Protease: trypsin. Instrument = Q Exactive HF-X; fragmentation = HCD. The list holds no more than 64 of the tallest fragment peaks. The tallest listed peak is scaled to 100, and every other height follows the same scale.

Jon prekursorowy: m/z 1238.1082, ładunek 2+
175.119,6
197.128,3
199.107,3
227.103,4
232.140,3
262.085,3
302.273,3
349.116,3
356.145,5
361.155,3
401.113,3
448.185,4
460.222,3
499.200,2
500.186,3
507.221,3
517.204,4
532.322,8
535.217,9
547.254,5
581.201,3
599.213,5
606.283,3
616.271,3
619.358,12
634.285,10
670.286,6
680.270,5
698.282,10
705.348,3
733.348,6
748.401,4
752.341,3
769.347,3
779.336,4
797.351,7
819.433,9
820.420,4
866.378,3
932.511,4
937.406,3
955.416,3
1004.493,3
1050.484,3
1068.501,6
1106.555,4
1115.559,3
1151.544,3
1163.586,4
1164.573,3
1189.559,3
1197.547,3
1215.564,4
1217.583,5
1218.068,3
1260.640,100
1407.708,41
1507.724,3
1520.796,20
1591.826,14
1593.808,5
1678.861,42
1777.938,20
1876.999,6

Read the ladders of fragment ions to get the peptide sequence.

The precursor appears at m/z 1238.1082 with charge 2+; its neutral mass is 2474.202 Da.

y series (read from the C-terminus; start 19.018, water plus a proton):
y1 175.119: +156.101 = R
y? 532.322: +357.203 = a stretch that the mass alone does not identify
y? 619.358: +87.036 = S
y? 748.401: +129.043 = E
y? 819.433: +71.032 = A
y? 932.511: +113.078 = L/I
y? 1106.555: +174.044 = a stretch that the mass alone does not identify
y? 1163.586: +57.031 = G
y? 1260.640: +97.054 = P
y? 1407.708: +147.068 = F
y? 1520.796: +113.088 = L/I
y? 1591.826: +71.030 = A
y? 1678.861: +87.035 = S
y? 1777.938: +99.077 = V
y? 1876.999: +99.061 = V
MH+ exceeds the last y ion by 598.21, corresponding to a stretch that the mass alone does not identify

In the b series, reading runs from the N-terminus and begins at a proton (1.007):
b? 599.213: +598.206 = a stretch that the mass alone does not identify
b? 698.282: +99.069 = V
b? 797.351: +99.069 = V
b? 955.416: +158.065 = a gap consistent with A + S, or G + T
b? 1068.501: +113.085 = L/I
b? 1215.564: +147.063 = F

Result: (598.206 Da)VVSALFPG(174.044 Da)LAES(357.203 Da)R, incomplete where a mass is shown. L stands for leucine or isoleucine, which have the same mass.

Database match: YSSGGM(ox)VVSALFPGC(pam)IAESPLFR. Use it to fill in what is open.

598.206 = YSSGGM(ox) (calculated 598.206)
174.044 = C(pam) (calculated 174.046)
357.203 = PLF (calculated 357.205)
Its calculated mass is 2474.197 Da, and the precursor gives 2474.202.

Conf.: 0.90
Fragment matches: 175.119 y1 | 532.322 y4 | 619.358 y5 | 748.401 y6 | 819.433 y7 | 932.511 y8 | 1106.555 y9 | 1163.586 y10 | 1260.640 y11 | 1407.708 y12 | 1520.796 y13 | 1591.826 y14 | 1678.861 y15 | 1777.938 y16 | 1876.999 y17 | 599.213 b6 | 698.282 b7 | 797.351 b8 | 955.416 b10 | 1068.501 b11 | 1215.564 b12 | 535.217 b6-64 | 581.201 b6-18 | 634.285 b7-64 | 680.270 b7-18 | 733.348 b8-64 | 779.336 b8-18 | 866.378 b9-18 | 937.406 b10-18 | 1050.484 b11-18 | 1197.547 b12-18 | 670.286 a7 | 262.085 int. GGM(ox) | 349.116 int. SGGM(ox) | 361.155 int. GGM(ox)V